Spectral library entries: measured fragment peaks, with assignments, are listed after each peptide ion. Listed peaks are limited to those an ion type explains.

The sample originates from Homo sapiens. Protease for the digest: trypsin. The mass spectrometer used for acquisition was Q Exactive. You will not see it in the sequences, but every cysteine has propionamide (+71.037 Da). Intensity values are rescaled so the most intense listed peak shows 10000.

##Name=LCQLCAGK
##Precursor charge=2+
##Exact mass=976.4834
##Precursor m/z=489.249
m/z | intensidade | atribuição
:-: | :-: | :-:
690.357 | 1417 | y_6
673.332 | 1566 | y_6-NH3
562.302 | 1877 | y_5
449.217 | 2444 | y_4
416.196 | 895 | b_3
303.111 | 787 | int. CAG
288.137 | 1172 | b_2
275.170 | 1183 | y_3
260.142 | 2698 | a_2
204.135 | 1311 | y_2
147.113 | 781 | y_1
129.102 | 1497 | y_1-H2O
101.071 | 1516 | imm(Q)
86.097 | 10000 | imm(L/I)
84.081 | 750 | imm(K-NH3)
Confidence in the match: 99%